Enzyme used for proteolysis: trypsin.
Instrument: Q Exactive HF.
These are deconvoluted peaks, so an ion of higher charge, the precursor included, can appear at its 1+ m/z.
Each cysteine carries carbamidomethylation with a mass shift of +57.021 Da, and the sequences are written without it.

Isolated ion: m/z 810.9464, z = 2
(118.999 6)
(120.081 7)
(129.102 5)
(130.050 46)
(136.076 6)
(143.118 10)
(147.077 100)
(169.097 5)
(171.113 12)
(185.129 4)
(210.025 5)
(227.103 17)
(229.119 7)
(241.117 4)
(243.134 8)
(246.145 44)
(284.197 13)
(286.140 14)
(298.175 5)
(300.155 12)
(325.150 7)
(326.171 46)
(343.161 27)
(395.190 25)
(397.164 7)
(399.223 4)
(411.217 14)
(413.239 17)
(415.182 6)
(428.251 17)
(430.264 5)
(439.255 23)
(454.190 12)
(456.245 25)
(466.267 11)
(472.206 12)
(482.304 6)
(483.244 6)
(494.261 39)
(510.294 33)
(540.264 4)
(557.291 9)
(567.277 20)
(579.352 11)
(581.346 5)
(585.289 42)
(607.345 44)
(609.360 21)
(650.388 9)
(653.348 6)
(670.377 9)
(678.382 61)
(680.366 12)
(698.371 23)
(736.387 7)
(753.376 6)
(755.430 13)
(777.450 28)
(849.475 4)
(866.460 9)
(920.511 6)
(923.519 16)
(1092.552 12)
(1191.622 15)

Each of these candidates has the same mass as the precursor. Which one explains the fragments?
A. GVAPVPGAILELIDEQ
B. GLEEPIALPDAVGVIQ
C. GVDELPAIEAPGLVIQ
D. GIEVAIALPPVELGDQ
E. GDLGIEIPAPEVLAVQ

Answer: E (GDLGIEIPAPEVLAVQ). The b and y ions that match come to 1 for A, 4 for B, 2 for C, 4 for D and 13 for E.

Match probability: 99%
Peak identities:
147.08 → y1
326.17 → internal PEV
130.05 → y1-NH3
607.35 → internal PAPEVL
246.15 → y2
585.29 → b6
494.26 → internal PAPEV
510.29 → internal PEVLA
343.16 → b4
456.25 → b5
395.19 → internal PAPE
698.37 → b7
439.26 → internal PEVL
609.36 → internal PEVLAV
567.28 → b6-H2O
428.25 → a5
227.10 → internal PE
413.24 → y4-NH3
923.52 → y9
1191.62 → b12
286.14 → b3
755.43 → y7
284.20 → internal LGI
680.37 → b7-H2O
171.11 → internal LG
300.16 → y3-NH3
1092.55 → b11
143.12 → internal LG-CO
670.38 → a7
557.29 → a6
866.46 → b9
243.13 → internal IE
229.12 → y2-NH3
325.15 → b4-H2O
169.10 → internal PA
430.26 → y4
399.22 → internal DLGI
185.13 → internal LA